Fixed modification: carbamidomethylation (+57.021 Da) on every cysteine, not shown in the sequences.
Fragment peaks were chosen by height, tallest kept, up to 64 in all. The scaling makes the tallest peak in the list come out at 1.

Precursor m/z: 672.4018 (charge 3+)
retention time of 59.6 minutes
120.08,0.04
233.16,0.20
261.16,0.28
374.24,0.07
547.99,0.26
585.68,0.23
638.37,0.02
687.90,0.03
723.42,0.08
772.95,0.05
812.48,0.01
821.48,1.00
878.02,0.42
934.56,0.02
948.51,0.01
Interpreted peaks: {"F immonium": 120.08, "a2+": 233.16, "b2+": 261.16, "b3+": 374.24, "y16+++": 547.99, "y17+++": 585.68, "y12++": 638.37, "y13++": 687.90, "y14++": 723.42, "y15++": 772.95, "y16-H2O++": 812.48, "y16++": 821.48, "y17++": 878.02, "y18++": 934.56, "y9+": 948.51}
ID: FILPVAVTILGLRDATSTK (90%)
Chemical formula: C93H159N23O26 | Calculated mass: 2014.1827 Da | Mass error: +0.5 ppm

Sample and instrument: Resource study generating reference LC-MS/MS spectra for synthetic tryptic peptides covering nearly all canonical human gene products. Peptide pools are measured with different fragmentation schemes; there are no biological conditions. The sample: run type: standard. Peptide fragmentation: HCD. Material: synthetic peptides.